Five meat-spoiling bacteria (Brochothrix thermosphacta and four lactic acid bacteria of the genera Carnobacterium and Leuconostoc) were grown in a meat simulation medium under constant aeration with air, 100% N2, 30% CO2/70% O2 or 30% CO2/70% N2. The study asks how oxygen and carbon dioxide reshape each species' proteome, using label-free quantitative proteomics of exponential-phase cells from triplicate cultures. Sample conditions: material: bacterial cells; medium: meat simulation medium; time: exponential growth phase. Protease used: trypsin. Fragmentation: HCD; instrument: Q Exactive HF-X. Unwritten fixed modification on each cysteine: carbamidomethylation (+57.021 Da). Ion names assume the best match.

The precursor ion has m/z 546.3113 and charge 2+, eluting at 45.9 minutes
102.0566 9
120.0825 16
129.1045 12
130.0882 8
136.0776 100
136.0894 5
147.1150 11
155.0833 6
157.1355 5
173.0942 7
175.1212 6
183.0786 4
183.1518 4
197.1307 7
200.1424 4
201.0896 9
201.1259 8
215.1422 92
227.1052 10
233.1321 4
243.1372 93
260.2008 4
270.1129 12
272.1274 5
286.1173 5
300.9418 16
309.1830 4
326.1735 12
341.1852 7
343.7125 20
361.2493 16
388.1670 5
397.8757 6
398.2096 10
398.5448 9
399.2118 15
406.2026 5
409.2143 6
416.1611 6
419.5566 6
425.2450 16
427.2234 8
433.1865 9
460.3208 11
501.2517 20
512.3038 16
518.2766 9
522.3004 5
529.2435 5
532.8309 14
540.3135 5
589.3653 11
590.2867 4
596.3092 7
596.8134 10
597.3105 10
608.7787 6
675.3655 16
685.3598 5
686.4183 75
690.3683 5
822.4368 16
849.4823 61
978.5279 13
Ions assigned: 136.0776: imm. Y; 243.1372: b2; 215.1422: a2; 686.4183: y6; 849.4823: y7; 343.7125: y6²⁺; 361.2493: y3; 425.2450: y7²⁺; 978.5279: y8; 326.1735: int(PEV); 129.1045: y1-H2O; 589.3653: y5; 460.3208: y4; 147.1150: y1; 227.1052: int(PE); 102.0566: imm. E; 201.1259: int(VT); 130.0882: y1-NH3; 427.2234: int(PEVT); 540.3135: int(PEVTL); 406.2026: b3; 260.2008: y2
Sequence: LEYPEVTLK
Probability: 0.99
Mods: none
Chemical formula: C51H82N10O16
Calculated mass: 1090.5910 Da
Matched intensity: 63%
Bond coverage: 8 of 8
Order taken from the database: none